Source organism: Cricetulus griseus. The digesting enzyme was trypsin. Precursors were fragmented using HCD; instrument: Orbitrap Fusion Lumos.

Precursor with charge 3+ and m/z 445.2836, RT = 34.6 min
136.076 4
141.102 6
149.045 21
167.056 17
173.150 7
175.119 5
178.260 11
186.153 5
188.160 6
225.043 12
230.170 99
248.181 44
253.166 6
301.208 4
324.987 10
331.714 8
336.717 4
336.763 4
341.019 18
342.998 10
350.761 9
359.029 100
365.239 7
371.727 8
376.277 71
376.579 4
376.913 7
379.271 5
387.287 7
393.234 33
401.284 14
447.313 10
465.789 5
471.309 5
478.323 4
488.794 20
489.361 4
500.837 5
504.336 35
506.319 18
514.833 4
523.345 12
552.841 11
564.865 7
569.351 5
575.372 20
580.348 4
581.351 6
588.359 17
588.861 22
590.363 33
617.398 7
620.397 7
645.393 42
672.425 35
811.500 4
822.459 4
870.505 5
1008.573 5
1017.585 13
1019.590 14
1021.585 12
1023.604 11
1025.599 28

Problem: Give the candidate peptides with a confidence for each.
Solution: [TMT6plex]-YLRPAGAK[TMT6plex] (confident, 99%)

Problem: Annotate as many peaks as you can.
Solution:
y1 376.277
y2 447.313
y3 504.336
y4 575.372
y5 672.425
y5++ 336.717
y7++ 471.309
b1 393.234
b2 506.319
b3++ 331.714
y6-NH3 811.500
b3-NH3 645.393
b4-NH3++ 371.727
b6-NH3 870.505
a1 365.239
a2 478.323
imm. Y 136.076
whole tag 230.170

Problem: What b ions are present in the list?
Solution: b1, b2 and b3.

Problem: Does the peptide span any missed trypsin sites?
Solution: It has none.

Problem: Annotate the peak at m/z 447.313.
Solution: For m/z 447.313, the assignment is y2: the last 2 residues (AK), charge 1+.